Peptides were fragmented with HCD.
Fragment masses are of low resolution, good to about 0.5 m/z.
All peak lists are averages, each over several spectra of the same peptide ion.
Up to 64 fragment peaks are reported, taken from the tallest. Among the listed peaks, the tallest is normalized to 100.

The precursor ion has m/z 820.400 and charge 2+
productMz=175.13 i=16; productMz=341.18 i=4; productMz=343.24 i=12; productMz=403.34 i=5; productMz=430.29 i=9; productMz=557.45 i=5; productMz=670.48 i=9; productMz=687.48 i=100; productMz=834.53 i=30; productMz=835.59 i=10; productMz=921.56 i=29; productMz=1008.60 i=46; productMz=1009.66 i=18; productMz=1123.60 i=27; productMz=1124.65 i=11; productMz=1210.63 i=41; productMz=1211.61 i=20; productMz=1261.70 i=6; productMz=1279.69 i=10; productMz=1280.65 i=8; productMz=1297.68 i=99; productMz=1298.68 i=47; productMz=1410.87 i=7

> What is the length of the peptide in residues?
16 amino acid residues.

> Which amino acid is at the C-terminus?
R (arginine).

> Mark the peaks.
y1+ 175.13, b4+ 343.24, b5+ 430.29, y6-NH3+ 670.48, y6+ 687.48, y7+ 834.53, y7+ isotope 835.59, y8+ 921.56, y9+ 1008.60, y9+ isotope 1009.66, y10+ 1123.60, y10+ isotope 1124.65, y11+ 1210.63, y11+ isotope 1211.61, y12-H2O+ 1279.69, y12+ 1297.68, y12+ isotope 1298.68, y13+ 1410.87

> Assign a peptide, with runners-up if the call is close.
SAAISSDSSFPSTNLR
Certainty: very high

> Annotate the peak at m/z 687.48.
m/z: 687.48 | Ion: y6+ | Description: the last 6 residues (PSTNLR), charge 1+

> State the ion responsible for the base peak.
m/z: 687.48 | Ion: y6+ | Description: the last 6 residues (PSTNLR), charge 1+

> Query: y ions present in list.
y1, y6, y7, y8, y9, y10, y11, y12 and y13.

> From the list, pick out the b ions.
b4 and b5.